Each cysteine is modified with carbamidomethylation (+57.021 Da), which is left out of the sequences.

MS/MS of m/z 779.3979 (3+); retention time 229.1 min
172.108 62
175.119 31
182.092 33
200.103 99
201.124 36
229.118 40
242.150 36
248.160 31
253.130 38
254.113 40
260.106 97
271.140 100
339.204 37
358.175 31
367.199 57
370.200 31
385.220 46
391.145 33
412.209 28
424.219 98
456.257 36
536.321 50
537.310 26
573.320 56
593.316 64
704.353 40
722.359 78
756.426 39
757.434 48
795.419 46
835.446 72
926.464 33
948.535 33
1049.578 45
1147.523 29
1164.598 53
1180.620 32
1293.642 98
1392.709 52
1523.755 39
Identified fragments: 248.16: y2+ | 385.22: y3+ | 456.26: y4+ | 593.32: y5+ | 722.36: y6+ | 835.45: y7+ | 948.54: y8+ | 1049.58: y9+ | 1164.60: y10+ | 1293.64: y11+ | 1392.71: y12+ | 1523.76: y13+ | 200.10: b2+ | 271.14: b3+ | 704.35: y6-H2O+ | 182.09: b2-H2O+ | 253.13: b3-H2O+ | 254.11: b3-NH3+ | 367.20: b4-NH3+ | 424.22: b5-NH3+ | 536.32: b6-H2O+ | 795.42: b8-H2O+ | 926.46: b9-H2O+ | 172.11: a2+ | 201.12: int(VE-CO) | 229.12: int(VE) | 242.15: int(ALG) | 260.11: int(MQ) | 391.15: int(MQM)
Hits: {"QAALGIMQMVEDTLIEHAHTK": "secure, 99%"}
Chemical formula: C100H166N28O32S2; Error: +2.3 ppm; Explained intensity: 80%; Backbone bonds with an ion: 14 of 20; From protein: Insulin-degrading enzyme (IDE, P14735); Protein positions: 736-756

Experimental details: The biological material was derived from Homo sapiens. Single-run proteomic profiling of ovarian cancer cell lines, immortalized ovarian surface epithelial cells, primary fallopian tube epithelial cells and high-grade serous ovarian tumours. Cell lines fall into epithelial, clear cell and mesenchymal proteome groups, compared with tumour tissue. Sample details: material: cell line; strain: OVSAHO. Enzymatic digestion was performed using trypsin. Tandem mass spectra were obtained by HCD.